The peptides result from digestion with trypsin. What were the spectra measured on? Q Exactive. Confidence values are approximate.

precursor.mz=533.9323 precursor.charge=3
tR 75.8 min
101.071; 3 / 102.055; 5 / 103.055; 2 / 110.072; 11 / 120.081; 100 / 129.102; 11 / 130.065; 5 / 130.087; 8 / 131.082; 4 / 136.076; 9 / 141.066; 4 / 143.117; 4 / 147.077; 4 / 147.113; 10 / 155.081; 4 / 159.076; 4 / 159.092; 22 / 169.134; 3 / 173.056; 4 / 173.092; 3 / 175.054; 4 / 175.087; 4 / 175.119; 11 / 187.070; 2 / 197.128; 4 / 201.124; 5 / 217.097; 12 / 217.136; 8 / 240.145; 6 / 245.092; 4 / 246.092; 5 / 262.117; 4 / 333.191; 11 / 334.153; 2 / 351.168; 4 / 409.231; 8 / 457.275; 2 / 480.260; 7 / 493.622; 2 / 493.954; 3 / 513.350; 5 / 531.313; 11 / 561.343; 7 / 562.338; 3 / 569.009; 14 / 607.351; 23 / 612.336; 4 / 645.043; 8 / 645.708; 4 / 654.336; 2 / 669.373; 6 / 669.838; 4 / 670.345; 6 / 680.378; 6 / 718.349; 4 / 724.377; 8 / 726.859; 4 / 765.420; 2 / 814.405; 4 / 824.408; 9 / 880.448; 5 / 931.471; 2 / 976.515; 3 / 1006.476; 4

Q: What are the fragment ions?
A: 147.113: y1 +K, 333.191: y2 +W, 480.260: y3 +F, 680.378: y5 +SI, 931.471: y7 +NH, 669.838: y12^2+, 726.859: y13^2+ +N, 262.117: b2 +FN, 129.102: y1-18, 130.087: y1-17, 245.092: b2-17, 201.124: internal SI, 334.153: internal FW, 110.072: Imm-H, 120.081: Imm-F, 159.092: Imm-W, 670.345: y12^2+ isotope

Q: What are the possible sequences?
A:
1) FNGGGHVNHSIFWK - 99%

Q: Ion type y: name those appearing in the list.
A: y1, y2, y3, y5, y7, y12 and y13.

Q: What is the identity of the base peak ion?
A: That peak, m/z 120.081, is Imm-F: the immonium ion of phenylalanine.

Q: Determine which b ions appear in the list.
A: b2.

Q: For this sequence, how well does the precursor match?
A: That is an error of +0.5 ppm, since the calculated m/z is 533.9320.